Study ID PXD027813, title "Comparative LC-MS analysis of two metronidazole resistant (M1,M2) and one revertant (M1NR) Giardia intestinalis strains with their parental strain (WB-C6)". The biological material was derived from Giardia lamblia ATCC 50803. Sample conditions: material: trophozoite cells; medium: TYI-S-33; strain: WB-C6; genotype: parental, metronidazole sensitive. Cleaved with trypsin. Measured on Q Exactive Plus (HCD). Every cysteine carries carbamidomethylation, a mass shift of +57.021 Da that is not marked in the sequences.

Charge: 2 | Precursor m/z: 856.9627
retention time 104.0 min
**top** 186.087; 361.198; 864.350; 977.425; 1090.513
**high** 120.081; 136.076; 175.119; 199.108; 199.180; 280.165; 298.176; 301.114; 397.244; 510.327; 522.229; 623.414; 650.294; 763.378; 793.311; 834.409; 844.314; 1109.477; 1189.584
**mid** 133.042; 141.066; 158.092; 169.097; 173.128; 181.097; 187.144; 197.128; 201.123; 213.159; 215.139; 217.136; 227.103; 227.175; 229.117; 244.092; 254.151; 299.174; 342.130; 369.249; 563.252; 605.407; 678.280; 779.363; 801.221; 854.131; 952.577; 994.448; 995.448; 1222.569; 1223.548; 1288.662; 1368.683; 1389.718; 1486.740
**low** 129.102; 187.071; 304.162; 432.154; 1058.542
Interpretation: ILPTVVLLADDSDWR 99%
Calculated monoisotopic mass: 1711.9145 Da
Explained intensity: 48%
Backbone bonds with an ion: 12 of 14
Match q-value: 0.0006
Species: Giardia intestinalis
Cleavage: one end was not made by the enzyme
Residues the ladder does not order: S12-D13
Peaks accounted for: 175.119 is y1 +R | 361.198 is y2 +W | 563.252 is y4 +SD | 678.280 is y5 +D | 793.311 is y6 +D | 864.350 is y7 +A | 977.425 is y8 +L | 1090.513 is y9 +L | 1189.584 is y10 +V | 1288.662 is y11 +V | 1389.718 is y12 +T | 1486.740 is y13 +P | 227.175 is b2 +IL | 623.414 is b6 | 158.092 is y1-17 | 605.407 is b6-18 | 199.180 is a2 | 280.165 is internal PTV-18 | 298.176 is internal PTV | 397.244 is internal PTVV | 510.327 is internal PTVVL